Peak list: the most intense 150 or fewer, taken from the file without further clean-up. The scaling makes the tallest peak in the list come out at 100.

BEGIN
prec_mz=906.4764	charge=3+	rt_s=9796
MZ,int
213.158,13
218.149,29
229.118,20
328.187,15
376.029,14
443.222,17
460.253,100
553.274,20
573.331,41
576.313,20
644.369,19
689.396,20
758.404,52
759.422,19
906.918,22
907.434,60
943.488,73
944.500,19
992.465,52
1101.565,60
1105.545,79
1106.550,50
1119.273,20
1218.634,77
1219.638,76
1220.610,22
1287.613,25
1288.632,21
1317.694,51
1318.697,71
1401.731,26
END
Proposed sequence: LDETAPHEVLLVLDAGTGQNAINQAK (very strong)
Modifications: none; Formula: C117H193N33O41; Calculated mass: 2716.4032 Da; Error: +1.5 ppm; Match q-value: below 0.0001; Protein match: Signal recognition particle receptor FtsY (ftsY, Q9I6C1); Measured neutral mass: 2716.407 Da; Order not fixed by the main ion series: L1-D2, E3-V9, D14-A15, G16-T17, G18-Q19, N23-Q24, A25-K26
Fragment annotation: int(VL) 213.158, y_2 218.149, b_2 229.118, int(VLD) 328.187, y_4-NH3 443.222, y_4 460.253, b_10^2 553.274, y_5 573.331, int(PHEVL) 576.313, y_6 644.369, int(PHEVLL) 689.396, y_7 758.404, y_9 943.488, y_9 isotope 944.500, b_9 992.465, y_11 1101.565, b_10 1105.545, b_10 isotope 1106.550, b_11 1218.634, b_11 isotope 1219.638, y_13 1287.613, b_12 1317.694, b_12 isotope 1318.697

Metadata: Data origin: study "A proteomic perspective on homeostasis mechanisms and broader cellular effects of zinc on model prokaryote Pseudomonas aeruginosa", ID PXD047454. Origin (species): Pseudomonas aeruginosa PAO1. Sample details: material: cells; medium: M9 minimal medium; time: 16 h (mid-log phase). Cleavage enzyme: trypsin. Data were collected on Q Exactive.